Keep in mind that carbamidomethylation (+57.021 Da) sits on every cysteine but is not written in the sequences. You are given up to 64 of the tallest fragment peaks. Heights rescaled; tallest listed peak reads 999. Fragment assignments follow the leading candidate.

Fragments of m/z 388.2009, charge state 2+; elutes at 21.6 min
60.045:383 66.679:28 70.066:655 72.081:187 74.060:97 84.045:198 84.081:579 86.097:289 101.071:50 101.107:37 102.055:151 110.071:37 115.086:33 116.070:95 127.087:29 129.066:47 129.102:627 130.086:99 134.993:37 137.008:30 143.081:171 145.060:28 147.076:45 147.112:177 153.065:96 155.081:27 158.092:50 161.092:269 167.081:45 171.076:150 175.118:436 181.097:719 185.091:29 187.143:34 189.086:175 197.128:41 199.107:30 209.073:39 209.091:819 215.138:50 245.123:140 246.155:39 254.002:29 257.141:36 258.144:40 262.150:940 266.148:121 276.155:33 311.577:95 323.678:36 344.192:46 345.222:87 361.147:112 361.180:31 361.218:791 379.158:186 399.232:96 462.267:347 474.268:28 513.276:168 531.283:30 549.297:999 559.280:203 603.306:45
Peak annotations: 549.297 y5, 262.150 y2, 209.091 b2-H2O, 361.218 y3, 70.066 Imm-P, 175.118 y1, 60.045 Imm-S, 462.267 y4, 161.092 int(ST-CO), 84.045 Imm-E-H2O, 72.081 Imm-V, 189.086 int(ST), 102.055 a1, 171.076 int(ST-H2O), 245.123 y2-NH3, 266.148 y5-H2O 2+, 74.060 Imm-T, 158.092 y1-NH3, 344.192 y3-NH3, 167.081 int(PS-H2O), 323.678 y6 2+, 531.283 y5-H2O, 199.107 a2, 185.091 int(PS)
Putative peptide: EPSTVSR (confidence 0.90)
Modified residues: none
Formula: C31H54N10O13
Precursor error: +0.1 ppm
Backbone bonds with an ion: 6 of 6
Measured neutral mass: 774.387 Da

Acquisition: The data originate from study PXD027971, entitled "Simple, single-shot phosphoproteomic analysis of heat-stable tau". Organisms in this study: Macaca mulatta and Rattus norvegicus. Recorded for this sample: material: dorsolateral prefrontal cortex; time: 15.5 years of age; age group: young; extract: heat-stable fraction, total lysate (unenriched). Protease for the digest: trypsin. The experiment used Q Exactive as its mass spectrometer.